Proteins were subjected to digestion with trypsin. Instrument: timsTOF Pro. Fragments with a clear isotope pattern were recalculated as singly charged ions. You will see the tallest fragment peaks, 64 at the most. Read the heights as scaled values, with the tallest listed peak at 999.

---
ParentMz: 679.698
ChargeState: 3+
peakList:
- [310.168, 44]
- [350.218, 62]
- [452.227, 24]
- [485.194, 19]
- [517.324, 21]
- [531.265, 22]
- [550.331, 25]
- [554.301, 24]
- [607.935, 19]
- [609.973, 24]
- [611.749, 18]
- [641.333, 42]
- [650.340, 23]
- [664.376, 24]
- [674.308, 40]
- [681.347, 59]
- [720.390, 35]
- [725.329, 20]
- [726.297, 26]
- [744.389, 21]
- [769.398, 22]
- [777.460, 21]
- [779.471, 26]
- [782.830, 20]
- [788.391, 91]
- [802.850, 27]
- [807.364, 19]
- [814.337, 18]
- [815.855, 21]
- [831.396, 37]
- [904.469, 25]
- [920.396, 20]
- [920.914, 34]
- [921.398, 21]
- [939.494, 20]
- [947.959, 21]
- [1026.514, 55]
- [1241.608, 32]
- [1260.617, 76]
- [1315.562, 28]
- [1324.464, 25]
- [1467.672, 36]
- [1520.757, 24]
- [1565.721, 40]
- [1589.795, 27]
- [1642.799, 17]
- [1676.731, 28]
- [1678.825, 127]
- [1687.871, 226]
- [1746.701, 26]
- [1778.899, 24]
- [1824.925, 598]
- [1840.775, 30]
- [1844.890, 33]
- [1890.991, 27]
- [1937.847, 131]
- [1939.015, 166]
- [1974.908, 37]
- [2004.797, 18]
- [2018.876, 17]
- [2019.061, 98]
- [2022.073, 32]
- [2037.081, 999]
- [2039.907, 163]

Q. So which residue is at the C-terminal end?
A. Lysine, i.e. K.

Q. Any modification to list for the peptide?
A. No, nothing to report.

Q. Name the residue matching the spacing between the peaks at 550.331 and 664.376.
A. The gap comes to 114.045. The residue that fits is asparagine (N), residue mass 114.043.

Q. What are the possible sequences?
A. VIHLSNLPHSGYSDSAVLK - 99%

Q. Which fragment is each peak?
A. b3 at 350.218; int HLSN at 452.227; b5 at 550.331; b6 at 664.376; y14 2+ at 744.389; b7 at 777.460; b16-NH3 2+ at 831.396; y17-NH3 2+ at 904.469; y9 at 939.494; y10 at 1026.514; y12 at 1260.617; b14 at 1520.757; b15-H2O at 1589.795; b16 at 1678.825; y16 at 1687.871; y17 at 1824.925; b18 at 1890.991; p at 2037.081